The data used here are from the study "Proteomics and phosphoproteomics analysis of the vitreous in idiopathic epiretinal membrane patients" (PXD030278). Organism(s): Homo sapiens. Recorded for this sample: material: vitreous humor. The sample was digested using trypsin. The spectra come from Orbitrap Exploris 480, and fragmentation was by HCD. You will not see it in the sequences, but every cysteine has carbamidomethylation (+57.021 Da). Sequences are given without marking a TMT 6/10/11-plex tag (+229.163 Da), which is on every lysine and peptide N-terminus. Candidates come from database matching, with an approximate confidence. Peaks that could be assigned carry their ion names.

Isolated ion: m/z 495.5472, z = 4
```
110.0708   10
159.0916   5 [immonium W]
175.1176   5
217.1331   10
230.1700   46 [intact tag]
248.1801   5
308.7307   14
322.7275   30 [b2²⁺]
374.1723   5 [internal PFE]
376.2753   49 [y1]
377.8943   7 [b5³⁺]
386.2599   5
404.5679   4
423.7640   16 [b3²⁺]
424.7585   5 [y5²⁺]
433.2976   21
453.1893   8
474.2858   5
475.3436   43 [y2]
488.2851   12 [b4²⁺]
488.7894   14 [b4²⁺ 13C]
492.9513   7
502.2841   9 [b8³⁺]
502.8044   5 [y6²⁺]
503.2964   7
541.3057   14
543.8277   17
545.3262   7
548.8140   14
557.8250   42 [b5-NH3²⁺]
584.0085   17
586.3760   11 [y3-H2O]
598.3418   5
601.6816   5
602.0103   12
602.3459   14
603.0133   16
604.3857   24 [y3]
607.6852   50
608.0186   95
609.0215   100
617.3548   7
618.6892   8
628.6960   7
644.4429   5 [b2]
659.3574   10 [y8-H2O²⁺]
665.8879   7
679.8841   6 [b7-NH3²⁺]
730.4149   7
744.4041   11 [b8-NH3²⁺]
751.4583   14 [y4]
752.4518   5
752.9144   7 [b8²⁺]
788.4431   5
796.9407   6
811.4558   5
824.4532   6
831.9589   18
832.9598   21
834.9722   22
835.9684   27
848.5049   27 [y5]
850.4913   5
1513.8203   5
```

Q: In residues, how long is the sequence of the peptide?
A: Length: 10 residues.

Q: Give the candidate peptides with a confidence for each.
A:
* GKW[Oxidation]ERPFEVK (prob. 90%)